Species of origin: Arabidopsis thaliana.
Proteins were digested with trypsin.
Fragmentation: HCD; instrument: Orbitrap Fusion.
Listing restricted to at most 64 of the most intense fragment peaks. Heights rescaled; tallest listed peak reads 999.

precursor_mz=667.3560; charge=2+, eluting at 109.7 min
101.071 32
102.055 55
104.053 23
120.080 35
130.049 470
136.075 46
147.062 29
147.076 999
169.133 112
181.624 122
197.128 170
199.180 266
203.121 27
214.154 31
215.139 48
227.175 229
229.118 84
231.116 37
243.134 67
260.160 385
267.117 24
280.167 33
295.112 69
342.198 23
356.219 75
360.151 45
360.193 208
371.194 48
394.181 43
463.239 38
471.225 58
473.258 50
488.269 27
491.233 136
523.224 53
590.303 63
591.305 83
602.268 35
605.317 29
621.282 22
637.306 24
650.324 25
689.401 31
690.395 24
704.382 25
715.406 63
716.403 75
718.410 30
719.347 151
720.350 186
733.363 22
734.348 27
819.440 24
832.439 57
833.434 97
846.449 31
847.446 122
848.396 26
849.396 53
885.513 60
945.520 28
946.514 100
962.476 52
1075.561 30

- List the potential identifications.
  LLEPVYMVEIQ (0.99)

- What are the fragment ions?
  147.076 (y1) | 260.160 (y2) | 488.269 (y4) | 227.175 (b2) | 356.219 (b3) | 715.406 (b6) | 846.449 (b7) | 945.520 (b8) | 130.049 (y1-NH3) | 243.134 (y2-NH3) | 371.194 (y3-H2O) | 199.180 (a2) | 169.133 (internal PV-CO) | 197.128 (internal PV) | 203.121 (internal MV-CO) | 229.118 (internal VE) | 231.116 (internal MV) | 267.117 (internal YM-CO) | 295.112 (internal YM) | 360.193 (internal PVY) | 394.181 (internal VYM) | 491.233 (internal PVYM) | 523.224 (internal YMVE) | 590.303 (internal PVYMV) | 719.347 (internal PVYMVE) | 101.071 (Imm-Q) | 102.055 (Imm-E) | 104.053 (Imm-M) | 136.075 (Imm-Y)

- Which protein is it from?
  Elongation factor 2 (LOS1, Q9ASR1), residues 725 to 735 (other genes whose proteins hold it: 6).

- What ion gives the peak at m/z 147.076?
  Ion: y1. m/z: 147.076. Corresponds to the last residue (Q), charge 1+.

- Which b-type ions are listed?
  b2, b3, b6, b7 and b8.

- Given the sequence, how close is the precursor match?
  The expected m/z is 667.3572, making the error -1.9 ppm.